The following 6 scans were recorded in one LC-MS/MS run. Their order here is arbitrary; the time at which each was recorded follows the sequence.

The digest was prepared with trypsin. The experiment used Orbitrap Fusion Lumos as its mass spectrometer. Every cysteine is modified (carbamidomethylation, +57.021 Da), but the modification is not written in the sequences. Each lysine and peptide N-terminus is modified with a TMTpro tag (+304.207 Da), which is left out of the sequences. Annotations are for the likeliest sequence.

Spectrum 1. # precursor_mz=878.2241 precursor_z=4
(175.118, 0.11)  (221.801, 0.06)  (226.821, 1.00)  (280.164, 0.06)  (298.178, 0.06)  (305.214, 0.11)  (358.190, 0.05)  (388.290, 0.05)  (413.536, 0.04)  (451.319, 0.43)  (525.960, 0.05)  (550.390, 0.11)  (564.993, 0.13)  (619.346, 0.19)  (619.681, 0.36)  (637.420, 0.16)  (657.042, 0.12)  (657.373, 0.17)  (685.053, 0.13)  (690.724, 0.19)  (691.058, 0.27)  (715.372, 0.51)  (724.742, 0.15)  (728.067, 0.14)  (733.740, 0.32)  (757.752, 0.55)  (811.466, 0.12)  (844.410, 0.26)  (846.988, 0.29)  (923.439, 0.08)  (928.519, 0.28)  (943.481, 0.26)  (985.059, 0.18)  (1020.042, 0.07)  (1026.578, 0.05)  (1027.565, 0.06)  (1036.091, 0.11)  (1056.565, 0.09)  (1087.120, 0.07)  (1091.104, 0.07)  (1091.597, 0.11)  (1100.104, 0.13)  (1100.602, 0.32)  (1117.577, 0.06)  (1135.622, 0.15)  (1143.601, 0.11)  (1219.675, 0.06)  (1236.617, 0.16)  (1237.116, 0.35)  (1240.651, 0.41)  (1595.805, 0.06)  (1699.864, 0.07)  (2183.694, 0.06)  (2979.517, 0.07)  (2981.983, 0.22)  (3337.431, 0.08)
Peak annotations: {"175.118": "y1", "280.164": "PSL-H2O internal", "298.178": "PSL internal", "305.214": "cleaved tag", "358.190": "y6^2", "564.993": "b9^3", "619.346": "b10^3", "619.681": "b10^3 iso1", "657.042": "b11^3", "657.373": "b11^3 iso1", "690.724": "b12^3", "691.058": "b12^3 iso1", "715.372": "y6", "733.740": "b13^3", "811.466": "b8^2", "844.410": "y7", "846.988": "b9^2", "928.519": "b10^2", "943.481": "y8", "985.059": "b11^2", "1026.578": "b12-H2O^2", "1056.565": "y9", "1091.104": "b13-H2O^2", "1091.597": "b13-NH3^2", "1100.104": "b13^2", "1100.602": "b13^2 iso1", "1135.622": "b14^2", "1143.601": "y10", "1240.651": "y11"}
Top candidate: RAWDKNELAYITEAPSLVEPENVTR - high, 99%
Eluted at 80.9 min

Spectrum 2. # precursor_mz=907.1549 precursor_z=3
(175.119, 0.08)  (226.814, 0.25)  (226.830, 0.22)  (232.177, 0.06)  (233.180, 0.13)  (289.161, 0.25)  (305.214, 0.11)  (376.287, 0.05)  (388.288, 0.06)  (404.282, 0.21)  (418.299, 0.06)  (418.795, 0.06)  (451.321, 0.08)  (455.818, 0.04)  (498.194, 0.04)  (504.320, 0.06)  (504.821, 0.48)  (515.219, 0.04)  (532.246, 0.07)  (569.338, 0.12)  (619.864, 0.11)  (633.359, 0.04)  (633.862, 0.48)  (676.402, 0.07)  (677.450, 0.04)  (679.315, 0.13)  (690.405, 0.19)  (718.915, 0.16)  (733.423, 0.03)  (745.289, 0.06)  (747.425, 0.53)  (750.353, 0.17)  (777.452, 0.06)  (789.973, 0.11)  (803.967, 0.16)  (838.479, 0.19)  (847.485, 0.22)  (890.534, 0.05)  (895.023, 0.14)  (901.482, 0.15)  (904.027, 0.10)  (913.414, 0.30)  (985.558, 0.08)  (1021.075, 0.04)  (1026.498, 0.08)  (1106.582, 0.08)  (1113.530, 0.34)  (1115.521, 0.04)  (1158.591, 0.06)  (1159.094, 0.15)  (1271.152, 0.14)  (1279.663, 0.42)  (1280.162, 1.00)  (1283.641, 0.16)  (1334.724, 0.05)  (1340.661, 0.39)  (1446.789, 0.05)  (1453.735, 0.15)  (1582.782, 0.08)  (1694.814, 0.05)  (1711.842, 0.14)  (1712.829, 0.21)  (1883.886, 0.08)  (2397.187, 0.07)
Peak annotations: {"175.119": "y1", "289.161": "y2", "305.214": "cleaved tag", "376.287": "a1", "404.282": "b1", "418.795": "b2^2", "504.821": "b4^2", "515.219": "y4-NH3", "532.246": "y4", "569.338": "b5^2", "633.862": "b6^2", "679.315": "y5", "690.405": "b7^2", "718.915": "b8^2", "747.425": "b9^2", "750.353": "y6", "803.967": "b10^2", "838.479": "b11-H2O^2", "847.485": "b11^2", "895.023": "b12-H2O^2", "901.482": "prec-NH3^3", "904.027": "b12^2", "913.414": "y7", "985.558": "b13^2", "1021.075": "b14^2", "1026.498": "y8", "1113.530": "y9", "1158.591": "y18^2", "1159.094": "y18^2 iso1", "1283.641": "y11", "1340.661": "y12", "1453.735": "y13", "1582.782": "y14", "1694.814": "y15-NH3", "1883.886": "y17"}
Top candidate: VKGDEELGGISIYAFNENR - high, 99%
Eluted at 76.8 min

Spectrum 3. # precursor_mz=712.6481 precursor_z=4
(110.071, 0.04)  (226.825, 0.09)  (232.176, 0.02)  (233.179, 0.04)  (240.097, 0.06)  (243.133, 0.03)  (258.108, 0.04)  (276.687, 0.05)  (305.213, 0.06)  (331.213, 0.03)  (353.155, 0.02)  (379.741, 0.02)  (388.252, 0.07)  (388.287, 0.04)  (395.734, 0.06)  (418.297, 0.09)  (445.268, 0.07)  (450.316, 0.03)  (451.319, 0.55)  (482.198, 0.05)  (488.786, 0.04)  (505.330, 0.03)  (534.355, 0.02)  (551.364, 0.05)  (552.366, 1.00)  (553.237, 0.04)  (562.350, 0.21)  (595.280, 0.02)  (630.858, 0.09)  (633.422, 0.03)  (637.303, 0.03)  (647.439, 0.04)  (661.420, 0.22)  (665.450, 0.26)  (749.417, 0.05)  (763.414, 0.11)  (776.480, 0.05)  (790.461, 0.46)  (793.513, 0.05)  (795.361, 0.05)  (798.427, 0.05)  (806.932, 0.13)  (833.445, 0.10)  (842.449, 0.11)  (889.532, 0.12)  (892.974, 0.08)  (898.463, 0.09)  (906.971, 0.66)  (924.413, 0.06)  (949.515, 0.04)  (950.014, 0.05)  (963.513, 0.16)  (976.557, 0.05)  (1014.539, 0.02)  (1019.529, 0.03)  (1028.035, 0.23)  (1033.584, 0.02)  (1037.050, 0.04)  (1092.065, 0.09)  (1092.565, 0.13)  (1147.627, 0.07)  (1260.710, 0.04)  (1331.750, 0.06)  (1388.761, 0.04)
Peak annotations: {"110.071": "H immonium", "240.097": "EQ-H2O internal", "243.133": "EI internal", "258.108": "EQ internal", "276.687": "y2^2", "305.213": "cleaved tag", "353.155": "AGHS internal", "388.252": "y4-H2O^2", "418.297": "b1", "451.319": "y1", "505.330": "b2", "534.355": "a3", "552.366": "y2", "562.350": "b3", "633.422": "a4", "647.439": "y3-H2O", "661.420": "b4", "665.450": "y3", "763.414": "b13^2", "776.480": "y4-NH3", "790.461": "b5", "793.513": "y4", "798.427": "b14-NH3^2", "806.932": "b14^2", "833.445": "b15-H2O^2", "842.449": "b15^2", "889.532": "b6", "898.463": "b16-NH3^2", "906.971": "b16^2", "963.513": "b17^2", "976.557": "b7", "1019.529": "b18-NH3^2", "1028.035": "b18^2", "1033.584": "b8", "1092.065": "b19^2", "1092.565": "b19^2 iso1", "1147.627": "b9", "1260.710": "b10", "1331.750": "b11", "1388.761": "b12"}
Top candidate: LSGVEVSGNLAGHSAEIEQLTK - high, 99%
Eluted at 73.3 min

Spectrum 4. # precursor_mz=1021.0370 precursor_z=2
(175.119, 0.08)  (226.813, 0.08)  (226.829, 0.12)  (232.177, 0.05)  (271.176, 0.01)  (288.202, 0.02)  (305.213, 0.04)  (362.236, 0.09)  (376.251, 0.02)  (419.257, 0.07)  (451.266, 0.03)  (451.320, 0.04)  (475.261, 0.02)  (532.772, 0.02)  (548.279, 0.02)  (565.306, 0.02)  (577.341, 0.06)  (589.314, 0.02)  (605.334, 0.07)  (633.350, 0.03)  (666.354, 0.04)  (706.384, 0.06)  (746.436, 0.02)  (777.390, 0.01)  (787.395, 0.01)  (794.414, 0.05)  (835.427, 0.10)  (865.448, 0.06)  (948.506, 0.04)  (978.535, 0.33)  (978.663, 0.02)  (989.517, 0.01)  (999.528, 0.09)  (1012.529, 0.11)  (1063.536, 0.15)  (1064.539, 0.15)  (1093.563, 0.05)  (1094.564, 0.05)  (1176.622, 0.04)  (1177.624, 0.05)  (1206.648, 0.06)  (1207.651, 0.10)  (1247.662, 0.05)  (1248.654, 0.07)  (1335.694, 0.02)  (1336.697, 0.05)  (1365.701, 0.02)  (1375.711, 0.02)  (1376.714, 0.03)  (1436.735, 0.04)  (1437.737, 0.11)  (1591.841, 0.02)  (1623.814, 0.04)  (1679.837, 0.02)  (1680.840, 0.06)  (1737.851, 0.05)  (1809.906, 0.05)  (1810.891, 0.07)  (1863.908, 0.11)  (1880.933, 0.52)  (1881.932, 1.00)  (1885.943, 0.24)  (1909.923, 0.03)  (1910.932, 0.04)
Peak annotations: {"175.119": "y1", "271.176": "y2-NH3", "288.202": "y2", "305.213": "cleaved tag", "362.236": "b1", "419.257": "b2", "451.266": "y3", "548.279": "y4-NH3", "565.306": "y4", "577.341": "a3", "605.334": "b3", "666.354": "y5", "706.384": "b4", "777.390": "y6-NH3", "794.414": "y6", "835.427": "b5", "865.448": "y7", "948.506": "b6", "978.535": "y8", "1012.529": "prec-NH3^2", "1063.536": "b7", "1064.539": "b7 iso1", "1093.563": "y9", "1094.564": "y9 iso1", "1176.622": "b8", "1177.624": "b8 iso1", "1206.648": "y10", "1247.662": "b9", "1335.694": "y11", "1375.711": "b10", "1376.714": "b10 iso1", "1436.735": "y12", "1679.837": "y14"}
Top candidate: GGWTELDLAQTNYLR - high, 99%
Eluted at 81.5 min

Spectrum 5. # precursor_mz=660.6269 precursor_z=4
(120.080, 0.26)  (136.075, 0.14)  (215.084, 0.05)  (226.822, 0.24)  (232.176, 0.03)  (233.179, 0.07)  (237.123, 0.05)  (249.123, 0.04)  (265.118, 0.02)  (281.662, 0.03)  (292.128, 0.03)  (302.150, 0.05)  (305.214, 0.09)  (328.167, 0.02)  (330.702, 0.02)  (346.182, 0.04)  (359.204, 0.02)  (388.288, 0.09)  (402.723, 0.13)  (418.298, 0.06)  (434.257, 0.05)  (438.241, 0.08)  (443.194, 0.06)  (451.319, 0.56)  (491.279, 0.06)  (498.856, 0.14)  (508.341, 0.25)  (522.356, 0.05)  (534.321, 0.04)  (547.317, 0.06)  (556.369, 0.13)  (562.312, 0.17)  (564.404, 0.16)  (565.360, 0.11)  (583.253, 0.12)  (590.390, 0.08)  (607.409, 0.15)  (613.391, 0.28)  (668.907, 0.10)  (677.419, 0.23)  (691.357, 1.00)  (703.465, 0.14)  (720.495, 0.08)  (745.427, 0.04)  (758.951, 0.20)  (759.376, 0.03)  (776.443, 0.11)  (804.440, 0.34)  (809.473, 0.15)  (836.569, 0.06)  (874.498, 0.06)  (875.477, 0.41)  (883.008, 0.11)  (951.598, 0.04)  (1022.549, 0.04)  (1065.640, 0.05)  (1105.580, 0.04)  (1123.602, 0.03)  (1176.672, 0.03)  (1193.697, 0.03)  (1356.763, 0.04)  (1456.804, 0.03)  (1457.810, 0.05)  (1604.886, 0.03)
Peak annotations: {"120.080": "F immonium", "136.075": "Y immonium", "237.123": "TY-CO internal", "249.123": "FT internal", "265.118": "TY internal", "292.128": "YQ internal", "305.214": "cleaved tag", "434.257": "b1", "451.319": "y1", "491.279": "b2", "498.856": "y3^2", "534.321": "a3", "556.369": "y4^2", "562.312": "b3", "564.404": "y2", "613.391": "y5^2", "668.907": "y6-NH3^2", "677.419": "y6^2", "691.357": "b4", "758.951": "y7^2", "776.443": "a5", "804.440": "b5", "809.473": "y8^2", "874.498": "y9-NH3^2", "875.477": "b6", "883.008": "y9^2", "1022.549": "b7", "1105.580": "b8-H2O", "1123.602": "b8"}
Top candidate: EGAELAFTYQNDKLK - high, 99%
Eluted at 70.4 min

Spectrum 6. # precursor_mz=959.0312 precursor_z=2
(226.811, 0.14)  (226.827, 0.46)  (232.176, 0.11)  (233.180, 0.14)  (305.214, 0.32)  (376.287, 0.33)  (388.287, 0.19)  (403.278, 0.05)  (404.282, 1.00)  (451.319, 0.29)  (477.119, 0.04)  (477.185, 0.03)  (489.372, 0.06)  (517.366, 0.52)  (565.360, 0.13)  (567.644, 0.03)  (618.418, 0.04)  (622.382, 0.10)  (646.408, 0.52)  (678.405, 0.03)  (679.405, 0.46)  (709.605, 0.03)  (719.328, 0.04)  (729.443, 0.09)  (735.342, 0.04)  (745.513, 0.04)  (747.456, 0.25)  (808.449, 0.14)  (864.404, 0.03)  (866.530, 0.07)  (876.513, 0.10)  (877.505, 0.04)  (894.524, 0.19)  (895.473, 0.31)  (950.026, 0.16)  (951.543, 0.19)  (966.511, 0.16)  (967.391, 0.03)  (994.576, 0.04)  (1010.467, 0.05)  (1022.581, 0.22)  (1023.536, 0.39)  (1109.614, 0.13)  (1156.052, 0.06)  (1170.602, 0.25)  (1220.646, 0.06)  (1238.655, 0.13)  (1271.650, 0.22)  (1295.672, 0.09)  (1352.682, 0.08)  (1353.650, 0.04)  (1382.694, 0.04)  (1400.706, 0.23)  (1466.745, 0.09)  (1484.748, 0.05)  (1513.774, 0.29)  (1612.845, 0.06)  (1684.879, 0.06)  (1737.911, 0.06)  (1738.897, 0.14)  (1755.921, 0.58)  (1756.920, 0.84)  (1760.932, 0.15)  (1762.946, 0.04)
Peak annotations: {"305.214": "cleaved tag", "376.287": "a1", "404.282": "b1", "451.319": "y1", "489.372": "a2", "517.366": "b2", "565.360": "y2", "618.418": "a3", "622.382": "y3", "646.408": "b3", "679.405": "y4", "729.443": "b4-H2O", "747.456": "b4", "808.449": "y5", "866.530": "a5", "876.513": "b5-H2O", "894.524": "b5", "895.473": "y6", "950.026": "prec-H2O^2", "951.543": "b6", "966.511": "y7", "1022.581": "b7", "1023.536": "y8", "1109.614": "b8", "1170.602": "y9", "1220.646": "b9-H2O", "1238.655": "b9", "1271.650": "y10", "1295.672": "b10", "1382.694": "y11-H2O", "1400.706": "y11", "1466.745": "b12", "1513.774": "y12"}
Top candidate: VIETFGASEGGNK - high, 99%
Eluted at 65.0 min